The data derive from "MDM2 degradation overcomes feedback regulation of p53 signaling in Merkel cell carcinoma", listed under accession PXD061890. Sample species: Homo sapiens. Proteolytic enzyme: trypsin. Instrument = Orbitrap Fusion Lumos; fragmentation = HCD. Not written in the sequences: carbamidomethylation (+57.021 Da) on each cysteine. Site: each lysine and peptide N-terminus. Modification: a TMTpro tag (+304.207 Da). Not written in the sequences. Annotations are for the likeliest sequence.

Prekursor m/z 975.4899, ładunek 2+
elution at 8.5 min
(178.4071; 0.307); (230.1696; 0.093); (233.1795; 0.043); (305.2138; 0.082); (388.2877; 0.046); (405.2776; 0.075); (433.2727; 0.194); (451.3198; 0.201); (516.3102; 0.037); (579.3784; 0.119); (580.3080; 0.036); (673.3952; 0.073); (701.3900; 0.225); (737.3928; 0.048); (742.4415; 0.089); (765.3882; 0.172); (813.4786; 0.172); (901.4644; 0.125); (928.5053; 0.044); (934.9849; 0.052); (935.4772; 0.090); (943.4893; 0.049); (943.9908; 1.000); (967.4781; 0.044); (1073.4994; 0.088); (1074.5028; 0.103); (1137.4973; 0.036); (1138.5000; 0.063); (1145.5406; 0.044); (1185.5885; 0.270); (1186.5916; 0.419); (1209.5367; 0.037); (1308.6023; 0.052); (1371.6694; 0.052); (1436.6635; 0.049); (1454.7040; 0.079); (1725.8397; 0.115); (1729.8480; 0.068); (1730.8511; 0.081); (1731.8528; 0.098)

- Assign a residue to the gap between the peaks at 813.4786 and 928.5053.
  The difference is 115.0267, which corresponds to aspartate (D), residue mass 115.0269.

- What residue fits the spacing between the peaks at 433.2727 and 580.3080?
  Delta = 147.0353; match: methionine (M) with oxidation (residue mass 147.0354).

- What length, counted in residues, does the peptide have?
  Its length is 11 residues.

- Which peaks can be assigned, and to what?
  y1 451.32
y2 579.38
y3 742.44
y4 813.48
y5 928.51
y7 1185.59
b1 433.27
b2 580.31
b4 765.39
b7 1137.50
b2-CH4SO 516.31
b4-CH4SO 701.39
b7-CH4SO 1073.50
a1 405.28
a4 737.39
precursor-CH4SO^2 943.49
cleaved tag 305.21
b7-CH4SO iso1 1074.50

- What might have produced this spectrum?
  QM(ox)GQPCDAYQK, 99%

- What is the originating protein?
  Desmoplakin (DSP, P15924), residues 130 to 140.